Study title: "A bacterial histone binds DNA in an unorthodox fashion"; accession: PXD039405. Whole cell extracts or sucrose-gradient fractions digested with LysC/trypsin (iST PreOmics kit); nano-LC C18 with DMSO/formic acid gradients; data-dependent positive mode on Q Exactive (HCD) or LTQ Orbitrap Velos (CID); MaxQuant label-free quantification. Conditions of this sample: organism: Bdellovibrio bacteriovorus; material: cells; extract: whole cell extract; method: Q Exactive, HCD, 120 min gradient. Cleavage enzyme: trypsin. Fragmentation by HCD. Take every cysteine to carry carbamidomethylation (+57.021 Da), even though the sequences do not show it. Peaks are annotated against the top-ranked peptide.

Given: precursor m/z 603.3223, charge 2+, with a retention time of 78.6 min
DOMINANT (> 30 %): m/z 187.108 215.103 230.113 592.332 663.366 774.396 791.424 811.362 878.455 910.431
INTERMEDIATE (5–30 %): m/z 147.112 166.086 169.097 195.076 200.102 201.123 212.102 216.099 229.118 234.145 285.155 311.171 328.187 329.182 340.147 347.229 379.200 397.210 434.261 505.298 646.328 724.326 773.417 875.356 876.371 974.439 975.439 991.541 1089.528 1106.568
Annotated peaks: 147.112 is y1 +K, 234.145 is y2 +S, 347.229 is y3 +L, 434.261 is y4 +S, 505.298 is y5 +A, 592.332 is y6 +S, 663.366 is y7 +A, 791.424 is y8 +Q, 878.455 is y9 +S, 991.541 is y10 +L, 1106.568 is y11 +D, 215.103 is b2 +VD, 328.187 is b3 +L, 773.417 is y8-H2O, 774.396 is y8-NH3, 397.210 is b4-H2O, 187.108 is a2, 200.102 is QA internal, 201.123 is LS internal, 212.102 is ASA-H2O internal, 216.099 is SQ internal, 229.118 is DL internal, 230.113 is ASA internal, 311.171 is LSQ-H2O internal, 329.182 is LSQ internal
Best candidate: VDLSQASASLSK (firm)
Molecular formula: C50H88N14O20; Calculated monoisotopic mass: 1204.6299 Da; Intensity explained: 76%; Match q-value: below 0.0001; Precursor neutral mass: 1204.630 Da